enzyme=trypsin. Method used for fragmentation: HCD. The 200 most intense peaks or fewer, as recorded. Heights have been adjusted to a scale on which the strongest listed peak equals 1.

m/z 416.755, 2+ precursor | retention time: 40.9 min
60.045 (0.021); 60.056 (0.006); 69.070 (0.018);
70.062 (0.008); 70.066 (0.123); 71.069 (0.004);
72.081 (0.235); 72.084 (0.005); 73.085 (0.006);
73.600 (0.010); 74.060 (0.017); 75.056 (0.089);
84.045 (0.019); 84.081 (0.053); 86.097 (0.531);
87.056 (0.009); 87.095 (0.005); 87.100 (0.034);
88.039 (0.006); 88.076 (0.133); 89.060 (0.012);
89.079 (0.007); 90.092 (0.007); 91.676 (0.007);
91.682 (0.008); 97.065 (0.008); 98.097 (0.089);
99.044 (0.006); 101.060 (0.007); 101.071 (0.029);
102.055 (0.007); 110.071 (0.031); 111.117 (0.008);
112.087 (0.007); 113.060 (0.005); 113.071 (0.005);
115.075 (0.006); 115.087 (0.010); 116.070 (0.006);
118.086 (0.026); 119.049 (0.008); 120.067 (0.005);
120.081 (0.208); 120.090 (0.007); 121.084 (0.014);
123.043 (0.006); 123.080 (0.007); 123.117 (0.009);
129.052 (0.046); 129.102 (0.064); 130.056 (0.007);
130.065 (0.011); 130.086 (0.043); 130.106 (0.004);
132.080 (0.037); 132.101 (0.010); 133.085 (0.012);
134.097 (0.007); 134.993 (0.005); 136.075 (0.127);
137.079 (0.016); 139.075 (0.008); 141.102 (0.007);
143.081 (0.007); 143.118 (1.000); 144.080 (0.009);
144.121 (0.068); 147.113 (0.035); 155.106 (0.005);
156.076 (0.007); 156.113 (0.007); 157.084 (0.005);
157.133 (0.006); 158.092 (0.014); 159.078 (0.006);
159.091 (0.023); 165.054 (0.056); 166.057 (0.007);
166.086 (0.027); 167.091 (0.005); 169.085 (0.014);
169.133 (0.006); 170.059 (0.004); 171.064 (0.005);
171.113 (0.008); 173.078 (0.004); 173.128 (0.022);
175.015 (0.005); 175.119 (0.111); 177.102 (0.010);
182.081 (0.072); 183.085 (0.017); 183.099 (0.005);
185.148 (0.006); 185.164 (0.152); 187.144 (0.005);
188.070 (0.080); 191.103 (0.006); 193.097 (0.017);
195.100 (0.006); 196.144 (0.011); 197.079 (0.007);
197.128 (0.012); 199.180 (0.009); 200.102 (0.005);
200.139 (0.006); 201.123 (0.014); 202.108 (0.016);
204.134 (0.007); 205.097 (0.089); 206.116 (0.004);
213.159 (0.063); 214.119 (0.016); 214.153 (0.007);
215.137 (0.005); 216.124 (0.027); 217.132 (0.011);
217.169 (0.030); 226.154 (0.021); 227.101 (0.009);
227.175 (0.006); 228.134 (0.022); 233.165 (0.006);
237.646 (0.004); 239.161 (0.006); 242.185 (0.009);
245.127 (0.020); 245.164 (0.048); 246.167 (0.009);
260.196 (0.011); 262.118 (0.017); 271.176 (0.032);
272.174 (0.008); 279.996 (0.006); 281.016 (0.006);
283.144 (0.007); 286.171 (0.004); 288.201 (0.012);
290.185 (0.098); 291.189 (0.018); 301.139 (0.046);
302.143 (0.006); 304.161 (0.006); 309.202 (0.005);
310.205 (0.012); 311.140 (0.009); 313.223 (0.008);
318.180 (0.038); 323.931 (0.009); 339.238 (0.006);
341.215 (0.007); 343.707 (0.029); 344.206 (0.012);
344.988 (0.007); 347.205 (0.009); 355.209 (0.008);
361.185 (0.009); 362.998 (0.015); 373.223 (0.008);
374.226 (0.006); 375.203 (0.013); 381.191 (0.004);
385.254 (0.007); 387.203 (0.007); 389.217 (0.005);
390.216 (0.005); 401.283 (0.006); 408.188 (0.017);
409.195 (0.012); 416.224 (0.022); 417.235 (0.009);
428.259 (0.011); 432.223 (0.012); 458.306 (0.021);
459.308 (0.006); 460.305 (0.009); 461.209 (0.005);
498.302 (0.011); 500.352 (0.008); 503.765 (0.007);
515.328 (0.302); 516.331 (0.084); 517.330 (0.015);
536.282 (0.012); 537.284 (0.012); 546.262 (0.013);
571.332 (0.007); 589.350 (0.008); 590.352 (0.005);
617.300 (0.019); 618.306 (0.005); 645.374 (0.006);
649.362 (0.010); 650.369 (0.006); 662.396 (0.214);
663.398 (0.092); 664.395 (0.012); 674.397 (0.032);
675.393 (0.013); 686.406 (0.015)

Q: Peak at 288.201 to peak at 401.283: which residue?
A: Spacing 113.082 -> leucine or isoleucine (L/I), residue mass 113.084.

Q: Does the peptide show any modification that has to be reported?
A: Yes. Reportable: carbamidomethylation on the N-terminus.

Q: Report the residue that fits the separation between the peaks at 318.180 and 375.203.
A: Delta = 57.023; match: glycine (G) (residue mass 57.021).

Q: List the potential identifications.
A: [+57.0215]-IFGGLIR [good, 90%]

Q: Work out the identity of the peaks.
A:
86.097: L/I immonium
87.100: L/I immonium isotope
112.087: R-NH3 immonium
120.081: F immonium
121.084: F immonium isotope
143.118: a1
144.121: a1 isotope
158.092: y1-NH3
171.113: b1
175.119: y1
177.102: internal FG-CO
199.180: internal LI-CO
205.097: internal FG
227.175: internal LI
228.134: internal GGL
262.118: internal FGG
271.176: y2-NH3
288.201: y2
290.185: a2
291.189: a2 isotope
318.180: b2
341.215: internal GGLI
347.205: a3
375.203: b3
401.283: y3
432.223: b4
458.306: y4
459.308: y4 isotope
498.302: y5-NH3
515.328: y5
516.331: y5 isotope
517.330: y5 2nd isotope
645.374: y6-NH3
662.396: y6
663.398: y6 isotope

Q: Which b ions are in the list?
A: b1, b2, b3 and b4.